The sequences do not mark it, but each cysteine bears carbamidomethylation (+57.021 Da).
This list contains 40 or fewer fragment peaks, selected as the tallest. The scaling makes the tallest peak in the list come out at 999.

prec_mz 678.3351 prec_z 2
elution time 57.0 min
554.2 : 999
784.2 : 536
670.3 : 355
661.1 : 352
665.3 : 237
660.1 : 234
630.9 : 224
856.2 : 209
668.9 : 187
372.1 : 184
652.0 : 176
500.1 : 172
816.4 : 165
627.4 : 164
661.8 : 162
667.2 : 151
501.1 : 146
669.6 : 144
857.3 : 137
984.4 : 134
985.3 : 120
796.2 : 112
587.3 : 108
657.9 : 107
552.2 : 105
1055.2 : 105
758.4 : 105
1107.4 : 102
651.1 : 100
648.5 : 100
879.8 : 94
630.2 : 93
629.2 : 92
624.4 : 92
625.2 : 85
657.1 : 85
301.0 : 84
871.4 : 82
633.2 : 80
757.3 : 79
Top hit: LQDIEAWQAPNA, 0.90
Monoisotopic mass: 1354.6517 Da; Mass error: +2.9 ppm; Share of listed intensity explained: 21%; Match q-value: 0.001; Measured neutral mass: 1354.656 Da; Residues whose order the peaks leave open: L1-E5, P10-A12
Annotation:
- b6, 670.3
- b7, 856.2
- y4, 372.1
- y5, 500.1
- parent-H2O^2, 669.6
- b7+i, 857.3
- b8, 984.4
- y3, 301.0
- y7, 757.3

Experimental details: Protease: trypsin. Tandem mass spectra were obtained by CID. MS2 resolution: low (0.5 m/z tolerance).